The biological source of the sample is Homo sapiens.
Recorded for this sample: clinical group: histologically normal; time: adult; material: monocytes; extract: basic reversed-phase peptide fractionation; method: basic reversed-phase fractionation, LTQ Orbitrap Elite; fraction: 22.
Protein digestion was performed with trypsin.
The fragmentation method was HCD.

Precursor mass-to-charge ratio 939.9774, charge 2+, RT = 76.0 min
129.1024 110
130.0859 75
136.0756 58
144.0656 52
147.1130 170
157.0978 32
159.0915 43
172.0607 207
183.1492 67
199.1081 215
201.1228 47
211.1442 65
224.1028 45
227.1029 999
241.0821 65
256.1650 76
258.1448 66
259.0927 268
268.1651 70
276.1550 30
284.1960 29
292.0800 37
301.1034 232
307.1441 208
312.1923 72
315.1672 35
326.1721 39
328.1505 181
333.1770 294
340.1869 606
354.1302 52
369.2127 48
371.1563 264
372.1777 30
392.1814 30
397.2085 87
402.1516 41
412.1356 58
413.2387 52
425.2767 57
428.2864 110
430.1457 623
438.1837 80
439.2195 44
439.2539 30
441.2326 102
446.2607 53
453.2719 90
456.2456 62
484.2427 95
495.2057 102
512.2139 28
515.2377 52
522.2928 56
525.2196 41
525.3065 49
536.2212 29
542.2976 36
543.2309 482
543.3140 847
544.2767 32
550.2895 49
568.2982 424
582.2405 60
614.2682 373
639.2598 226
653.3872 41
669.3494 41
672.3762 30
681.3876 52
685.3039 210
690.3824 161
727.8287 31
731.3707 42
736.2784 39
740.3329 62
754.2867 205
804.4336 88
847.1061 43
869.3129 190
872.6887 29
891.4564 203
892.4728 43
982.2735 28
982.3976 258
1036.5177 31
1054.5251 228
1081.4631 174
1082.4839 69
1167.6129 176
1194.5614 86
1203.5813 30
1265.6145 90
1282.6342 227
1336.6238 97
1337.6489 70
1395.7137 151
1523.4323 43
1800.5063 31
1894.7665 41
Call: [Carbamyl]-TPEIIDLYSNFPIGEK, probability 99%
Formula: C86H131N19O28
Calculated monoisotopic mass: 1877.9411 Da
Share of listed intensity explained: 39%
From protein: Cyclin-G-associated kinase (GAK, O14976)
Organism: Homo sapiens
Stretches of unproven order: T1-E3
Marked peaks: y1-18 at 129.1024; y1-17 at 130.0859; immonium Y at 136.0756; y1 at 147.1130; b2-18 at 224.1028; y2-18 at 258.1448; int(PIG) at 268.1651; y2 at 276.1550; y3-18 at 315.1672; y3 at 333.1770; int(PEI) at 340.1869; b3 at 371.1563; int(DLY) at 392.1814; int(PIGE) at 397.2085; y4 at 446.2607; int(PEII) at 453.2719; a4 at 456.2456; b4 at 484.2427; int(YSNF) at 512.2139; y5-18 at 525.3065; y5 at 543.3140; int(PEIID) at 568.2982; y6-18 at 672.3762; y6 at 690.3824; y7 at 804.4336; y8 at 891.4564; y9-18 at 1036.5177; y9 at 1054.5251; y10 at 1167.6129; y11-17 at 1265.6145; y11 at 1282.6342; y12 at 1395.7137